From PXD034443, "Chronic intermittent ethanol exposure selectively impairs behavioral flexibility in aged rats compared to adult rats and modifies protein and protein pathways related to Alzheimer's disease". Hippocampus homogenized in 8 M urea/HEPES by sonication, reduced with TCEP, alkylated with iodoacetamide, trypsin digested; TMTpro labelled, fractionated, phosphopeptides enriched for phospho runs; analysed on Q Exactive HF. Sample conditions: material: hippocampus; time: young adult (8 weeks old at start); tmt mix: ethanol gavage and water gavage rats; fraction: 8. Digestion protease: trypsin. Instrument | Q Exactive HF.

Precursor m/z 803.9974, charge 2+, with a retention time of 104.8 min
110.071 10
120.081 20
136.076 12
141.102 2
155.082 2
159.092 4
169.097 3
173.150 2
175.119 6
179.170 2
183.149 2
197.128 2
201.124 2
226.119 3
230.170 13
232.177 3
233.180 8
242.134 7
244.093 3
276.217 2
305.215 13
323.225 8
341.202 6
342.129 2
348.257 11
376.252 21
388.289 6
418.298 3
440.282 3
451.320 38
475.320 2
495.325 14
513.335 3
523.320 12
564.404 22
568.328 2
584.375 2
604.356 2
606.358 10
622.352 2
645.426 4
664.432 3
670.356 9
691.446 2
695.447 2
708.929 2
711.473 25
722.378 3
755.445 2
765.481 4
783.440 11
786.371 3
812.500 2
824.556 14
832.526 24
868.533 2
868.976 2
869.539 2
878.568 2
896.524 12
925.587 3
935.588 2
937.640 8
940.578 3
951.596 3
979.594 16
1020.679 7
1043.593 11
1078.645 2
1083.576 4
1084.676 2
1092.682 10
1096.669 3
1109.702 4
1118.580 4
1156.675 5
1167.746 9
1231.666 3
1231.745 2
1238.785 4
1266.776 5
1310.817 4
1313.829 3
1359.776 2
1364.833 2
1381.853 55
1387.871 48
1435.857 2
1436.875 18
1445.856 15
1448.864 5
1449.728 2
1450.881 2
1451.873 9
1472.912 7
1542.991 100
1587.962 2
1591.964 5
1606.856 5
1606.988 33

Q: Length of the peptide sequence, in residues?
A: Peptide length = 8 residues.

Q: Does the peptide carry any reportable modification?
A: Yes - a TMTpro tag on the N-terminus, oxidation on M3 and a TMTpro tag on K8.

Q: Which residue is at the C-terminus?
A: K, lysine.

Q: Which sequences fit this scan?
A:
1. [+304.2071]-AFM[+15.9949]LLFLK[+304.2071] - secure, 99%

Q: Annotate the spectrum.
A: 120.081: F immonium, 305.215: intact tag, 348.257: a1, 376.252: b1, 451.320: y1, 495.325: a2, 523.320: b2, 564.404: y2, 606.358: b3-CH4SO, 670.356: b3, 711.473: y3, 755.445: a4, 783.440: b4, 824.556: y4, 832.526: b5-CH4SO, 868.533: a5, 896.524: b5, 937.640: y5, 979.594: b6-CH4SO, 1020.679: y6-CH4SO, 1043.593: b6, 1084.676: y6, 1092.682: b7-CH4SO, 1156.675: b7, 1167.746: y7-CH4SO, 1231.745: y7, 1606.988: prec